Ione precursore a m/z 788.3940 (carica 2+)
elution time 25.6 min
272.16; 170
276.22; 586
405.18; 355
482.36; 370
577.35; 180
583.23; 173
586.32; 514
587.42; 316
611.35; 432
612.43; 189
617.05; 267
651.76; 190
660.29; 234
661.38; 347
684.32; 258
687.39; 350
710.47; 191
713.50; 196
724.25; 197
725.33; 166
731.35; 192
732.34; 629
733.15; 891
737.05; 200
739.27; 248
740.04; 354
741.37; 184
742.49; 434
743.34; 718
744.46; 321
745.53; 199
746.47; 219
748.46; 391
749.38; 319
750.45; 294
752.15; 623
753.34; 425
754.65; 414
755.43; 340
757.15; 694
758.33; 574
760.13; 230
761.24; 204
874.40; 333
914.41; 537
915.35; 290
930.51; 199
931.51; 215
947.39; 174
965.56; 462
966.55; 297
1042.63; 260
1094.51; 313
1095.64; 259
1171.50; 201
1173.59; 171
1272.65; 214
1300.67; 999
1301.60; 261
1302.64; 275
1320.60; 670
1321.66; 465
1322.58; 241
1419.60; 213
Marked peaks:
- 276.22: y2
- 405.18: y3
- 965.56: y8
- 1094.51: y9
- 1320.60: y11
- 1419.60: y12
- 710.47: y12++
- 482.36: b4
- 611.35: b5
- 914.41: b8
- 1042.63: b9
- 1171.50: b10
- 586.32: b10++
- 1300.67: b11
- 1302.64: y11-H2O
- 1272.65: a11
- 915.35: b8 iso1
- 966.55: y8 iso1
- 1095.64: y9 iso1
- 1301.60: b11 iso1
- 1321.66: y11 iso1
First choice: RVPEETAMKEETR
Est. probability: 99%
Molecular formula: C64H110N20O24S
Calculated mass: 1574.7723 Da
Error: +0.8 ppm
Explained intensity: 37%
Neutral mass: 1574.773 Da

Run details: Sample origin: Trypanosoma cruzi Dm28c. Conditions of this sample: strain: Dm28c; treatment: pull-down bait TcSub2. Digestion of the proteins employed trypsin. Note that the instrument was LTQ Orbitrap XL ETD. Fragment masses are of low resolution, good to about 0.5 m/z.